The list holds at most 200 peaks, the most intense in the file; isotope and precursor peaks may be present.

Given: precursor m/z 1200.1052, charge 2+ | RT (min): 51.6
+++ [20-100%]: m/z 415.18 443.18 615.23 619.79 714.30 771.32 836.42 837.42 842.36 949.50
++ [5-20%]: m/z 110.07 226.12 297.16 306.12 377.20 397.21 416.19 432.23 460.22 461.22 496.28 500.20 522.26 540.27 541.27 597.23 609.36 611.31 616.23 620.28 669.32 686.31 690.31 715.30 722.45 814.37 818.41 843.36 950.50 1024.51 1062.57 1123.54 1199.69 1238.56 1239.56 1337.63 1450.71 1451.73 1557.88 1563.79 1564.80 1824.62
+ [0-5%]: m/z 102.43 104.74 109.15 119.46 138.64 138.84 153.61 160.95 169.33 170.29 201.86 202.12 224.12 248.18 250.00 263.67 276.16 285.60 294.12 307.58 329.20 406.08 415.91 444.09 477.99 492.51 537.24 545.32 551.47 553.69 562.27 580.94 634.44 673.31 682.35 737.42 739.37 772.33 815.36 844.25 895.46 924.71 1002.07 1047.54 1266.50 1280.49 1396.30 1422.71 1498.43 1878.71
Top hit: [-17.0265]-QGHHGDVGAPIADVILPGAAYTEK
Reliability: near certain
Modified residues: cyclisation to pyroglutamate on the N-terminus | Calculated monoisotopic mass: 2398.1917 Da | Intensity explained: 76% | Cleavages seen: 18 of 23 | Taxon: Homo sapiens | Measured neutral mass: 2398.196 Da | Stretches of unproven order: Q1-H3, P10-A12, E23-K24
Peak annotations: 276.16 y2, 377.20 y3, 540.27 y4, 611.31 y5, 682.35 y6, 739.37 y7, 836.42 y8, 949.50 y9, 306.12 b3, 443.18 b4, 500.20 b5, 615.23 b6, 714.30 b7, 771.32 b8, 842.36 b9, 1123.54 b12, 562.27 b12²⁺, 1238.56 b13, 619.79 b13²⁺, 1337.63 b14, 669.32 b14²⁺, 1450.71 b15, 1563.79 b16, 522.26 y4-H2O, 818.41 y8-H2O, 415.18 a4, 686.31 a7, 814.37 a9, 226.12 internal GAP, 297.16 internal PGAA, 397.21 internal PIAD, 460.22 internal PGAAY, 496.28 internal PIADV, 609.36 internal PIADVI, 110.07 H immonium, 416.19 a4 13C, 461.22 internal PGAAY 13C, 541.27 y4 13C, 616.23 b6 13C, 620.28 b13²⁺ 13C, 715.30 b7 13C, 772.33 b8 13C, 837.42 y8 13C, 843.36 b9 13C, 950.50 y9 13C, 1239.56 b13 13C, 1564.80 b16 13C

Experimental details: Species: Homo sapiens. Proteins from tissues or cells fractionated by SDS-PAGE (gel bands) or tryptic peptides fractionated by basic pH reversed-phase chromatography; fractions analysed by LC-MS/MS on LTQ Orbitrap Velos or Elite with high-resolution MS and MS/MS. The sample: clinical group: histologically normal; time: adult; material: heart; extract: basic reversed-phase peptide fractionation; method: basic reversed-phase fractionation, LTQ Orbitrap Velos; fraction: 26. The data were collected using HCD fragmentation.